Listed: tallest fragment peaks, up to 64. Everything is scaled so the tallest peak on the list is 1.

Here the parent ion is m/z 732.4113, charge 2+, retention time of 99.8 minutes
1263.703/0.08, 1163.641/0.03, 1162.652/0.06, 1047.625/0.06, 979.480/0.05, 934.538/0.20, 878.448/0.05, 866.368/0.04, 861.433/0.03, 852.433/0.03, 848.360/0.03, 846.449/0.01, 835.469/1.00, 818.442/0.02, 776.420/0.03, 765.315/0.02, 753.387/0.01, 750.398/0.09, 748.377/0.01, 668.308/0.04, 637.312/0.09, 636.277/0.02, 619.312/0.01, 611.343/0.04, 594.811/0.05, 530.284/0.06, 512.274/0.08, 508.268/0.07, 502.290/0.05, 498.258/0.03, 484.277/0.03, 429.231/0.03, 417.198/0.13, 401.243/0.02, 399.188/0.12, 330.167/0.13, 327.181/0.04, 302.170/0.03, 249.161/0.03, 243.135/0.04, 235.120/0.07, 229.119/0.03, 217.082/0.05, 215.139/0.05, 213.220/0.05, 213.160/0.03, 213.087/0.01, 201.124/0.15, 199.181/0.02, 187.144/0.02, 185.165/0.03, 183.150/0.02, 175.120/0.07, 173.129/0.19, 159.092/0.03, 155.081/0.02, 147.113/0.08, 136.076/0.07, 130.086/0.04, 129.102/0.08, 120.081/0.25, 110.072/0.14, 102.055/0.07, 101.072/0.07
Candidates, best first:
* SITDLVPYSVTLR (prob. 99%)
Modified residues: none
Formula: C66H110N16O21
Theoretical neutral mass: 1462.8031 Da
Intensity explained: 59%
Backbone bonds with an ion: 6 of 12
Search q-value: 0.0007
Protein: Heat shock 70 kDa protein 4L (Hspa4l, P48722)
Residues: 393-405
Taxon: Mus musculus
Neutral mass: 1462.808 Da
Specificity: one end was not made by the enzyme
Matched peaks:
136.076 imm Y
173.129 a2
175.120 y1
185.165 internal-LV-CO
187.144 internal-IT-CO
201.124 b2
213.160 internal-LV
215.139 internal-IT
217.082 internal-TD
229.119 internal-DL
302.170 b3
330.167 internal-ITD
399.188 b4-H2O
401.243 internal-SVTL
417.198 b4
502.290 a5
512.274 b5-H2O
530.284 b5
611.343 b6-H2O
818.442 y7-NH3
835.469 y7
934.538 y8
1047.625 y9
1162.652 y10
1263.703 y11

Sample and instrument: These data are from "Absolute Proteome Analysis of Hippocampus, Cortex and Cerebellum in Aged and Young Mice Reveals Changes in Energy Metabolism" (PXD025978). Sample: Mus musculus. Sample details: strain: C57BL/10J; extract: SDS lysate, MED FASP LysC and trypsin digest. The protein sample was treated with trypsin for digestion. Acquired on Q Exactive HF with HCD.